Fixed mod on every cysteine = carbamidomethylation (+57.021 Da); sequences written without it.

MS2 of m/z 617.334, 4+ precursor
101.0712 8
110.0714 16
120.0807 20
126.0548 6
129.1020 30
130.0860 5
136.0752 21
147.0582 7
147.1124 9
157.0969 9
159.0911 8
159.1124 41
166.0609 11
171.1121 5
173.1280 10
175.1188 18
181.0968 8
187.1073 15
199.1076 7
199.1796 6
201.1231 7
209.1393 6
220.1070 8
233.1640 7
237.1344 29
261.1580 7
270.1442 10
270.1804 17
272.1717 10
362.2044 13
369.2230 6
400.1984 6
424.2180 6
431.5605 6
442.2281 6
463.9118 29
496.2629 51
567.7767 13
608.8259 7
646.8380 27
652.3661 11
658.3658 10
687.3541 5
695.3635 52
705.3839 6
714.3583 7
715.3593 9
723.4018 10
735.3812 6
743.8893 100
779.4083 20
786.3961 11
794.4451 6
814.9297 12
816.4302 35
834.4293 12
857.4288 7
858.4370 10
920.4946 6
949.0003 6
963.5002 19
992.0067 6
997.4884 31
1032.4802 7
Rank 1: SVPTVSGPLAAPPPEQEGVQRPPR - 90%
Molecular formula: C108H176N32O34
Calculated mass: 2465.3027 Da
Matched intensity: 52%
Backbone bonds with an ion: 9 of 23
Organism: Homo sapiens
Stretches of unproven order: S1-V2, P3-L9, P14-R21
Peak assignments:
101.0712,imm. Q
129.1020,internal GV-CO
157.0969,internal GV
159.1124,a2
171.1121,internal PT-CO
173.1280,internal TV-CO
175.1188,y1
181.0968,internal PT-H2O
187.1073,b2
199.1076,internal PT
201.1231,internal TV
272.1717,y2
369.2230,y3
431.5605,y11^3
442.2281,internal PTVSG
463.9118,y12^3
496.2629,y13^3
646.8380,y11^2
695.3635,y12^2
735.3812,y13-NH3^2
743.8893,y13^2
779.4083,y14^2
814.9297,y15^2

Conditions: Biological source: Homo sapiens. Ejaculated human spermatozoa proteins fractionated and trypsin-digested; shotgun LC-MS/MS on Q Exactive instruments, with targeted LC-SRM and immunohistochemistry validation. Experimental condition: material: ejaculated spermatozoa. Digestion: trypsin. The technique used to fragment the peptides was HCD.